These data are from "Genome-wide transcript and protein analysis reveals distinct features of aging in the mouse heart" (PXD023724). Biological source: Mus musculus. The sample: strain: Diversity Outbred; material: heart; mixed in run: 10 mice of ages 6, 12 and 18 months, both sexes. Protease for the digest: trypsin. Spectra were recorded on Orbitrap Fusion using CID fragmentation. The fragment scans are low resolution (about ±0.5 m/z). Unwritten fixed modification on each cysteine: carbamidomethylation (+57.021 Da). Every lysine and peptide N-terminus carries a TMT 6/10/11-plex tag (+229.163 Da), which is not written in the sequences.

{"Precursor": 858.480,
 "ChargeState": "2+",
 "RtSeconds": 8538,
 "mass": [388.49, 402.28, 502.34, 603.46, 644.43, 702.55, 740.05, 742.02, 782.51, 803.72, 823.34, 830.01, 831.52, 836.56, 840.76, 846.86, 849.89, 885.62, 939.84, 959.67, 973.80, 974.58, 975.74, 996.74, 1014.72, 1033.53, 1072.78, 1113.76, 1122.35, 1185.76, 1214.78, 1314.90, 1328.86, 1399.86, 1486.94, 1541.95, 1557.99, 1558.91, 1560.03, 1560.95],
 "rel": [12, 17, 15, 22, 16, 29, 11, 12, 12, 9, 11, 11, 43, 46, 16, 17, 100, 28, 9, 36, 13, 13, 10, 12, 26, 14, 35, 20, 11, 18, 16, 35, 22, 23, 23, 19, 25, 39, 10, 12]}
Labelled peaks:
402.28: y3 +NLR
644.43: y5 +IE
885.62: y7 +QI
1014.72: y8 +E
1113.76: y9 +V
1214.78: y10 +T
1328.86: y11 +N
1399.86: y12 +A
388.49: b2 +SA
502.34: b3 +N
603.46: b4 +T
702.55: b5 +V
831.52: b6 +E
959.67: b7 +Q
1072.78: b8 +I
1185.76: b9 +I
1314.90: b10 +E
1541.95: b12 +NL
996.74: y8-H2O
849.89: precursor-H2O++
Possible sequences: {"SANTVEQIIENLR": "99%"}
Calculated mass: 1714.9417 Da | Matched intensity: 63% | Bonds covered: 11 of 12 | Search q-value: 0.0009 | Specificity: one end was not made by the enzyme | Order not fixed by the main ion series: N11-L12